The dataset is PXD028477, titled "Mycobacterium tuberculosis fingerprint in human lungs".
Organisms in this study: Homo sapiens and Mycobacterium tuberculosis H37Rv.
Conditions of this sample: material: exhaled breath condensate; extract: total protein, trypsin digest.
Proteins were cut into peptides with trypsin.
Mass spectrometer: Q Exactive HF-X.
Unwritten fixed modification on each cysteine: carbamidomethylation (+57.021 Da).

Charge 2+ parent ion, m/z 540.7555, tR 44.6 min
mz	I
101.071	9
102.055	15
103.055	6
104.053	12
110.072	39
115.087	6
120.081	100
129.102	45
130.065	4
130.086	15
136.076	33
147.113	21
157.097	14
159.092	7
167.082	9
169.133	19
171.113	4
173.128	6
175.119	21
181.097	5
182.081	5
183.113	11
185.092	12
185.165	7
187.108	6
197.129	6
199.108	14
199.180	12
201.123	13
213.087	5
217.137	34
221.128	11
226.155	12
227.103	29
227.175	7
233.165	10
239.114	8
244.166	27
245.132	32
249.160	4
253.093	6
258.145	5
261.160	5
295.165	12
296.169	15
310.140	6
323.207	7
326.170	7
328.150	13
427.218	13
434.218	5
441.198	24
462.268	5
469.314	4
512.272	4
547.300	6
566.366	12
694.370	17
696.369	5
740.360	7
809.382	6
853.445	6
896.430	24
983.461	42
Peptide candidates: {"PSSDFLCVR": 0.90}
Elemental formula: C46H73N13O15S
Calculated monoisotopic mass: 1079.5070 Da
Share of listed intensity explained: 27%
Cleavages seen: 6 of 8
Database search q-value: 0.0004
From protein: Complement C5 (C5, P01031)
Neutral mass: 1079.496 Da
Peak assignments:
imm. F: 120.08
y8+: 983.46
y7+: 896.43
y1+: 175.12
y5+: 694.37
a2+: 157.10
b2+: 185.09
b2-H2O+: 167.08
y4+: 547.30
y3+: 434.22